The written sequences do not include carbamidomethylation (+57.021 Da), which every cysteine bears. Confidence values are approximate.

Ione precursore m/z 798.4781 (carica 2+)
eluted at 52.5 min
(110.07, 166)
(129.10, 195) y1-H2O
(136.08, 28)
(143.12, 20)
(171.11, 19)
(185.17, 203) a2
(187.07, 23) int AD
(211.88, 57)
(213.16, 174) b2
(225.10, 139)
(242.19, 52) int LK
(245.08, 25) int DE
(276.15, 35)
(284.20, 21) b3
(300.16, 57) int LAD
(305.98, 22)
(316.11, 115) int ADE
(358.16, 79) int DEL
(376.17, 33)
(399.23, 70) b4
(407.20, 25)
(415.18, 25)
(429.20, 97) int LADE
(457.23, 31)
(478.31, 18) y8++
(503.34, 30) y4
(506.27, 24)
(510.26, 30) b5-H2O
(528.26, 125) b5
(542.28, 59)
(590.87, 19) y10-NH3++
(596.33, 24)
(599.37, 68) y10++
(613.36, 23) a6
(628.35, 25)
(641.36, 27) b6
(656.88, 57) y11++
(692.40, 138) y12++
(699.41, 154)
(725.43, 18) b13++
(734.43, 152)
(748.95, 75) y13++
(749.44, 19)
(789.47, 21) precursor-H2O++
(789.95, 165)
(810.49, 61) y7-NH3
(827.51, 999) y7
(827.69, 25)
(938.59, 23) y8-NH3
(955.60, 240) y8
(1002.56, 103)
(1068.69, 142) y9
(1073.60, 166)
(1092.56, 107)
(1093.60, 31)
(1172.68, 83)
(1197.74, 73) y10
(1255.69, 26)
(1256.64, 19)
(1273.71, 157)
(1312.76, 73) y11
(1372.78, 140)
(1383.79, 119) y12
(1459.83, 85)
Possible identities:
  VLADELKPNLSLRK: 0.99
Modified residues: none | Monoisotopic mass: 1594.9406 Da | Explained intensity: 62% | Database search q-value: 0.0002 | Protein's organism: Clostridioides difficile | Precursor neutral mass: 1594.942 Da | Order taken from the database: P8-L10, S11-R13
Likely interfering peptide: HSVTVAGNEIILTSR, charge 2, m/z 798.94; its peaks: b2 = 225.10, y9 = 1002.56, y10 = 1073.60, y12 = 1273.71, y13 = 1372.78

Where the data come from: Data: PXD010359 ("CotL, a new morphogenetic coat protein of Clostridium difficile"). The specimen is from Clostridioides difficile 630. The sample was digested using trypsin. MS instrument: Q Exactive HF | fragmentation: HCD.